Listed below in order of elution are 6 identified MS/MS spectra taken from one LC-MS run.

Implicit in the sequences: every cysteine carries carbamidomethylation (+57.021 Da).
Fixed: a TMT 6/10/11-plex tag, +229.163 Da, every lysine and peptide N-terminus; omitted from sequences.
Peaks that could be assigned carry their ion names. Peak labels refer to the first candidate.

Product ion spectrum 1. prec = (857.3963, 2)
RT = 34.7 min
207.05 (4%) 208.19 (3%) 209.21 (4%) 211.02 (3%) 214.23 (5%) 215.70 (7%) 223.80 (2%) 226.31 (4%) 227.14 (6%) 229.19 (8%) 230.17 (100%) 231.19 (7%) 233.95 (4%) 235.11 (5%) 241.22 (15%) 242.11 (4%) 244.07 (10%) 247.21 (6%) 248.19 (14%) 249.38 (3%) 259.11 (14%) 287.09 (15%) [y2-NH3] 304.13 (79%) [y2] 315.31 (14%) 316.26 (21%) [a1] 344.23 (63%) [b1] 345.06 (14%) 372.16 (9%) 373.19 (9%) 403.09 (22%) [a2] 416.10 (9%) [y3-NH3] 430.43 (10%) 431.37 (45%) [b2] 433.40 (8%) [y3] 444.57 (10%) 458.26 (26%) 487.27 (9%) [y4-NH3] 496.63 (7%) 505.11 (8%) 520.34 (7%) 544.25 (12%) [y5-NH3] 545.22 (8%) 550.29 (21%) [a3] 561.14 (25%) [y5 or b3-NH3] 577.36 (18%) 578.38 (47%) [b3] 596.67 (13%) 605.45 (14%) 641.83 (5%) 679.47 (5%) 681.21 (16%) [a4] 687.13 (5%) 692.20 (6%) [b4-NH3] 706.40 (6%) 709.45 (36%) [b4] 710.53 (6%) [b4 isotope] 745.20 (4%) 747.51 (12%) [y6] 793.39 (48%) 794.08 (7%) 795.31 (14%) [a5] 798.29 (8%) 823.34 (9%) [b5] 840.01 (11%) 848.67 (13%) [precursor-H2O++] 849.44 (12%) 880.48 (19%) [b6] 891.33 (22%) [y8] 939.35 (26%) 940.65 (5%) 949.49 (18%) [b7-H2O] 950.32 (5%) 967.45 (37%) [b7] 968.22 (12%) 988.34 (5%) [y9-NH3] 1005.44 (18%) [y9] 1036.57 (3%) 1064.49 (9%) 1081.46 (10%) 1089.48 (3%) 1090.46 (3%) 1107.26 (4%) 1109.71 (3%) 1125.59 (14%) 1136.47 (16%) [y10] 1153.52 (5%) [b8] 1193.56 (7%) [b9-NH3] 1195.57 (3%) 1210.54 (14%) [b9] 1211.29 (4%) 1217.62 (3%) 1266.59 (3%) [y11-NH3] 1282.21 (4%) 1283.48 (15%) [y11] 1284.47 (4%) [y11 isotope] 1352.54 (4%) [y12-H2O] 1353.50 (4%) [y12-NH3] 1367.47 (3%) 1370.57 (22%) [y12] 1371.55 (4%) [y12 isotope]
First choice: NSFMNGSWGAEER
Match confidence: confident, 99%
Precursor error: +0.1 ppm; Protein's organism: Mus musculus; Observed mass: 1712.778 Da

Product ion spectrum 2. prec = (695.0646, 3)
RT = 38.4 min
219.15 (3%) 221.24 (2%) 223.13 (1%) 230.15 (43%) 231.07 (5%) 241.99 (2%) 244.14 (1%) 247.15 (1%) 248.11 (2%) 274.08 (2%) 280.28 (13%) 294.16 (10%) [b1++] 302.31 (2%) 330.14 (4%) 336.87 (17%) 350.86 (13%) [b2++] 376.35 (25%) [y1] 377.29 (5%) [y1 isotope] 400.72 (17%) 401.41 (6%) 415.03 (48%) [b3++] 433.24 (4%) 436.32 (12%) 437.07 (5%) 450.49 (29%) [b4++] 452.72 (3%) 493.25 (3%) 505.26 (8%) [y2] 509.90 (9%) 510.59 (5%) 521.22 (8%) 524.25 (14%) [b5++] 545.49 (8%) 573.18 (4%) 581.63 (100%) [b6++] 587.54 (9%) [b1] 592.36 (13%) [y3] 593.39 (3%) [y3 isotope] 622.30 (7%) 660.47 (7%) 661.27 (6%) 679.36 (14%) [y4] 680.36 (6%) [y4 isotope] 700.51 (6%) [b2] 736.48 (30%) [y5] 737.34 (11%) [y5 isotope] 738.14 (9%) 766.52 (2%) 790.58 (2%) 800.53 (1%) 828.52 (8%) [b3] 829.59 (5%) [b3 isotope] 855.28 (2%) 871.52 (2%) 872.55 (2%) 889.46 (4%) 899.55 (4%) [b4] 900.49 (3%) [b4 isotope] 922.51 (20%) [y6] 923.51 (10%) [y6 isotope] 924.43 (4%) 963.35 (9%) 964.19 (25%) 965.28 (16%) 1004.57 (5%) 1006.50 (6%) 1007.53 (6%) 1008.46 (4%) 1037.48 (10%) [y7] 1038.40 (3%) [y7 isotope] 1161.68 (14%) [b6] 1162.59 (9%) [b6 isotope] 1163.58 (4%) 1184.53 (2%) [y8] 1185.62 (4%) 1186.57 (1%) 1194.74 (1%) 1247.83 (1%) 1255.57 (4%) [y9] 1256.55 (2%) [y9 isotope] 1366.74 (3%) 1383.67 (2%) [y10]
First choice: KLQAFDWGSSEK
Match confidence: confident, 99%
Precursor error: +0.1 ppm; Protein's organism: Mus musculus; Observed mass: 2082.172 Da

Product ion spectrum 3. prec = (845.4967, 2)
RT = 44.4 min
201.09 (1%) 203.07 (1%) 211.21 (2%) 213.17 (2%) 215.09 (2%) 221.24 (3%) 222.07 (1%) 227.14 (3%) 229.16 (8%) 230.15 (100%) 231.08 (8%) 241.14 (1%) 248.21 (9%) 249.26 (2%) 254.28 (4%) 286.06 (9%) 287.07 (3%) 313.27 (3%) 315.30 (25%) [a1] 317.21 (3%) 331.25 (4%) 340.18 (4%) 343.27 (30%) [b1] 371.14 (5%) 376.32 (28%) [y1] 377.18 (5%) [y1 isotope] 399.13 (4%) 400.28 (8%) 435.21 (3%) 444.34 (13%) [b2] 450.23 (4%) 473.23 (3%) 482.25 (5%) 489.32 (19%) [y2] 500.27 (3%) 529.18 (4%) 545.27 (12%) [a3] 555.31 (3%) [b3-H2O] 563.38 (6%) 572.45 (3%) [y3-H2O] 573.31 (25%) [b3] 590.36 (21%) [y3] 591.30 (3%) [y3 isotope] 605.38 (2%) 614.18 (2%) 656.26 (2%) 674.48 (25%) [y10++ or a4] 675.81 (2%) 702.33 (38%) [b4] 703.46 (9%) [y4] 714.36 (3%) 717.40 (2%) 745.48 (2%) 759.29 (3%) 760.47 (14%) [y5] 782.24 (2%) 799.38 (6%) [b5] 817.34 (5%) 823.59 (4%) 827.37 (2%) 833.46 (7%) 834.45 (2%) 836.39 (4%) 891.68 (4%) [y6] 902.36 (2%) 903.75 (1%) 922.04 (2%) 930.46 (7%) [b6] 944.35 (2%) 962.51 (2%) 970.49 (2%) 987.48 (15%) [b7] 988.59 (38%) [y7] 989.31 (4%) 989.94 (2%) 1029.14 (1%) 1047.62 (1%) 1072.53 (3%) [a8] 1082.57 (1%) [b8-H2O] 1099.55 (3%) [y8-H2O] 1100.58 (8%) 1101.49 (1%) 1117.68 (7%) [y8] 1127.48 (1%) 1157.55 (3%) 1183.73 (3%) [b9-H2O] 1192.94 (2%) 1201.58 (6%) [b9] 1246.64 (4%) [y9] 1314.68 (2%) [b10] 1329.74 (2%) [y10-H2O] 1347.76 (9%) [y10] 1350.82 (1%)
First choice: ITEEPMGITLK
Match confidence: confident, 99%
Precursor error: +0.0 ppm; Protein's organism: Mus musculus; Observed mass: 1688.979 Da

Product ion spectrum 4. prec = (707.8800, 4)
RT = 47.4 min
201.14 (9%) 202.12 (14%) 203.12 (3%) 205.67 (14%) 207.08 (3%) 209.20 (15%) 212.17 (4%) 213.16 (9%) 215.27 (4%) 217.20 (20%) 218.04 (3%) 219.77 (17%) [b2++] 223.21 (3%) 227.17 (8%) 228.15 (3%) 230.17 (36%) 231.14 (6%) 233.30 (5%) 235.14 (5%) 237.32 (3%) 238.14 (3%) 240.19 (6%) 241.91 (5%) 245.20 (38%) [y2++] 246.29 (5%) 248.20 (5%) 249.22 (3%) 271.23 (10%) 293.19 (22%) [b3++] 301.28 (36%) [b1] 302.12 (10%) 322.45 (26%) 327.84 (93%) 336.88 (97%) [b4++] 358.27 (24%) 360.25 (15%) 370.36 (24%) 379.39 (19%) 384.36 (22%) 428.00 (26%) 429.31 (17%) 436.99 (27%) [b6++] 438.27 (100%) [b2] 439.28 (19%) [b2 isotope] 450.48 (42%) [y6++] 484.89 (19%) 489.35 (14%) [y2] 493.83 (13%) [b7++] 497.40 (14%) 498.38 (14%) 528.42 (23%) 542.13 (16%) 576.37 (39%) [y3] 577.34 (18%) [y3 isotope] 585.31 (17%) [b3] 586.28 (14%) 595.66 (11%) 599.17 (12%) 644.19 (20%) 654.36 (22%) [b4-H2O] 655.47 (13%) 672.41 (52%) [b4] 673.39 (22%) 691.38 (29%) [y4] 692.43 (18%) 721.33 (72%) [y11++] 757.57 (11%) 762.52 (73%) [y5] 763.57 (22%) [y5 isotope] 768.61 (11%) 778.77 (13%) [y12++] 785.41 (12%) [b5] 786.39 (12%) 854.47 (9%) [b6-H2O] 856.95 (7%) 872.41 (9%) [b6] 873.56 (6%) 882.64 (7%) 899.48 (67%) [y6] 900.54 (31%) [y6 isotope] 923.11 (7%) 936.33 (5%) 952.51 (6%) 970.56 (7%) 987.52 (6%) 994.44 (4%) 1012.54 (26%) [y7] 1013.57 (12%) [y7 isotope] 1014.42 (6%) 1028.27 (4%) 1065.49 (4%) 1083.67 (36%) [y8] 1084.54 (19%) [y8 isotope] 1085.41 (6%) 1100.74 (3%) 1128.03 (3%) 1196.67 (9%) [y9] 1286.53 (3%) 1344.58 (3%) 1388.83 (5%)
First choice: AHFSISNSAEDPFIAIHADSKL
Match confidence: confident, 99%
Precursor error: -0.1 ppm; Observed mass: 2827.491 Da

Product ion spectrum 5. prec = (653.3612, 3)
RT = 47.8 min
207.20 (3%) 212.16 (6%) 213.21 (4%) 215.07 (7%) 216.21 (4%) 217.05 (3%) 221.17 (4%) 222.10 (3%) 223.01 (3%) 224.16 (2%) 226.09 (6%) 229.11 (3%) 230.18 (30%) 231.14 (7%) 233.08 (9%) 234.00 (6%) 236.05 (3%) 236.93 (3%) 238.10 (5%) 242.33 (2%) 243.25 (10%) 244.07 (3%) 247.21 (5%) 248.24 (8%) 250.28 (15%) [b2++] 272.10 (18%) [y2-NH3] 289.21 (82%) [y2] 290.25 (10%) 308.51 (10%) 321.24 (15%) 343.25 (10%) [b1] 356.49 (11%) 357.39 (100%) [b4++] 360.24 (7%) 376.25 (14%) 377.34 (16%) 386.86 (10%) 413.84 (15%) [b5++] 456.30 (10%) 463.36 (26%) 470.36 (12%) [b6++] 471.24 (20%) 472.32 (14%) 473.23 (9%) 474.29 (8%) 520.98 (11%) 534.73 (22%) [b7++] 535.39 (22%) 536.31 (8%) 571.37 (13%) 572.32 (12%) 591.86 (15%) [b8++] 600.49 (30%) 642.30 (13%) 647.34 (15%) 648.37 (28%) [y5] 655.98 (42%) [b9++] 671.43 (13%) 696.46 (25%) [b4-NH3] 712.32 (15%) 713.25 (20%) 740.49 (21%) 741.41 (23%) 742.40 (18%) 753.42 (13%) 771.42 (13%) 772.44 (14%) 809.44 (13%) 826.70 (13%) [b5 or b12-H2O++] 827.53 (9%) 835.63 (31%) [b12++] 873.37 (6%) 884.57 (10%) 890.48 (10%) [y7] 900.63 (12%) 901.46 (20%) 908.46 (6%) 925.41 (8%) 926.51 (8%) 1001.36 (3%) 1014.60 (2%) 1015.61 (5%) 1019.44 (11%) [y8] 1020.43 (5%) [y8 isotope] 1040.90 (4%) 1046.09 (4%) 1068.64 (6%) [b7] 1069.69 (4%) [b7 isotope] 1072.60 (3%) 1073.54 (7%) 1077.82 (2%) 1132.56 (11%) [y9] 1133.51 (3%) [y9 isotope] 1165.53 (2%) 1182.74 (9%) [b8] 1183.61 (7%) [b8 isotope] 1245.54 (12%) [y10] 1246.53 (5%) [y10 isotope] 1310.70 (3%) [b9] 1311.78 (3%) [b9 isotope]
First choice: IRVDILENQLMDNR
Match confidence: confident, 99%
Precursor error: -0.0 ppm; Protein's organism: Mus musculus; Observed mass: 1957.062 Da

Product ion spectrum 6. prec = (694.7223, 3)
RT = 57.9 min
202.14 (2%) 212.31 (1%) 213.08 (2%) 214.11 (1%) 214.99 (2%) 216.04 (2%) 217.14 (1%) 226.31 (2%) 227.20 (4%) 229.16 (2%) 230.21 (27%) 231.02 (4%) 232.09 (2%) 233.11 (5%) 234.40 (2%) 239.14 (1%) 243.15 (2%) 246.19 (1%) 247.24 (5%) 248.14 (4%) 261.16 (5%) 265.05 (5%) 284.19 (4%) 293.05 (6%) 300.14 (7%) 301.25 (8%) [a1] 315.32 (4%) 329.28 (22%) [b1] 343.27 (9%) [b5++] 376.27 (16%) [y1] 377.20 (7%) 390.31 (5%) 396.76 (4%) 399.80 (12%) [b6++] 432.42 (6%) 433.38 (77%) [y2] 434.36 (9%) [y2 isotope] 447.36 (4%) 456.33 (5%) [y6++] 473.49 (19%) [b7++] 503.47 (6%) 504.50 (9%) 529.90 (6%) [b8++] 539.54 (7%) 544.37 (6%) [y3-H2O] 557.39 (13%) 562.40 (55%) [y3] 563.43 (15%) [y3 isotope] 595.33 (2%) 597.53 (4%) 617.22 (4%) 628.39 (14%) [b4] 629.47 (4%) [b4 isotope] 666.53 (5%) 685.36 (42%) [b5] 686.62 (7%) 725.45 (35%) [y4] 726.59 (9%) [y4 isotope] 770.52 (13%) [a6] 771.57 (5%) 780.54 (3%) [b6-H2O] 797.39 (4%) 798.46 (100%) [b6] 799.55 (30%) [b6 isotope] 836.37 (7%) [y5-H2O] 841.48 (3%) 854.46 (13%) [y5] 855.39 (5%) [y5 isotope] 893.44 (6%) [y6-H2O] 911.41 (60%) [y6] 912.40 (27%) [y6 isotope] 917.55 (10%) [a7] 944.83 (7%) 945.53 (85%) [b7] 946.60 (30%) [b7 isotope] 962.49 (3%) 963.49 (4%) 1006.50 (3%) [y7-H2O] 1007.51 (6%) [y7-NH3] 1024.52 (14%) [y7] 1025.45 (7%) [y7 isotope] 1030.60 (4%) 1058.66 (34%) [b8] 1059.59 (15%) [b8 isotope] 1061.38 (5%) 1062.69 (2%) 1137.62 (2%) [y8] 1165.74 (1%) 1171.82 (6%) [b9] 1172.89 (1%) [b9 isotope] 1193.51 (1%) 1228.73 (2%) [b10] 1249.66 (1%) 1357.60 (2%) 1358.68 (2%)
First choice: VPSDGLFLIGEYEGK
Match confidence: confident, 99%
Precursor error: +0.0 ppm; Protein's organism: Mus musculus; Observed mass: 2081.145 Da

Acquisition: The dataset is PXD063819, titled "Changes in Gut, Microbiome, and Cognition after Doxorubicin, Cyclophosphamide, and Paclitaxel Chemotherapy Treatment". The sample material stems from Mus musculus. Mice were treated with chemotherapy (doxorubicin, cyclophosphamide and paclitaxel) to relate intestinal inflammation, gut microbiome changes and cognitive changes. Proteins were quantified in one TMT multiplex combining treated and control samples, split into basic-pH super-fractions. Digestion of the proteins employed trypsin. Mass spectrometer used: Orbitrap Eclipse. Fragment m/z values are accurate only to about 0.5.